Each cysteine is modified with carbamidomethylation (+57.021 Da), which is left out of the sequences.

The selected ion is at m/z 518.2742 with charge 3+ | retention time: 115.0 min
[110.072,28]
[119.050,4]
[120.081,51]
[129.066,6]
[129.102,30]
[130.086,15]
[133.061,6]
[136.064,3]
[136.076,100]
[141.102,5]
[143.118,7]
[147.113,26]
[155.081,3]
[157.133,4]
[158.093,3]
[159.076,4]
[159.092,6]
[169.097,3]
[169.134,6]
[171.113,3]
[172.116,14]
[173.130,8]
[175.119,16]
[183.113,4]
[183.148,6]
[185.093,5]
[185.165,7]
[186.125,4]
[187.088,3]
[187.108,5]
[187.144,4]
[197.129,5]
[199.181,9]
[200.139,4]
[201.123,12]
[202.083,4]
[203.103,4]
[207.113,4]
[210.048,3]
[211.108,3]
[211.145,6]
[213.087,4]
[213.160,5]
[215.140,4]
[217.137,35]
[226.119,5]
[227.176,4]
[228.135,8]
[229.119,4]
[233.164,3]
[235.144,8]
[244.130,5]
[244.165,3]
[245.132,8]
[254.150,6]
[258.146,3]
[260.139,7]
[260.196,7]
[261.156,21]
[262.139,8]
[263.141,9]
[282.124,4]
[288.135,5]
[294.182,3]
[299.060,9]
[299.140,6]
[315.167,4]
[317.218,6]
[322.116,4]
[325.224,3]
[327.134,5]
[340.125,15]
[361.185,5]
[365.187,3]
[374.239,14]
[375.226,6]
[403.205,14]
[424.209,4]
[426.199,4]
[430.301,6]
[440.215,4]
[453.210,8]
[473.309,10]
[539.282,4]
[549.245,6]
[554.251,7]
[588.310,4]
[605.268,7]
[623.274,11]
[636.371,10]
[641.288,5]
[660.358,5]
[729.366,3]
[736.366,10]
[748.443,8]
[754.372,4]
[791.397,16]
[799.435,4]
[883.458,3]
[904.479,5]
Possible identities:
* DSHLTSLYYVINK 0.99
Modifications: none; Theoretical neutral mass: 1551.7933 Da; Bonds covered: 10 of 12; Source protein: DNA mismatch repair protein (msh-6, Q9N3T8); Precursor neutral mass: 1551.801 Da; Stretches of unproven order: D1-H3
Peak annotations: 147.113 [y1], 261.156 [y2], 374.239 [y3], 473.309 [y4], 636.371 [y5], 799.435 [y6], 340.125 [b3], 453.210 [b4], 554.251 [b5], 641.288 [b6], 754.372 [b7], 129.102 [y1-H2O], 130.086 [y1-NH3], 244.130 [y2-NH3], 322.116 [b3-H2O], 623.274 [b6-H2O], 736.366 [b7-H2O], 426.199 [int. YYV], 440.215 [int. LYY], 110.072 [immonium H], 136.076 [immonium Y]

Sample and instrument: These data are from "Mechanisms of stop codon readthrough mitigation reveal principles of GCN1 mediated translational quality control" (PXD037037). The study covers Caenorhabditis elegans and Homo sapiens. The digest was prepared with trypsin. MS/MS on Q Exactive HF, fragmentation by HCD.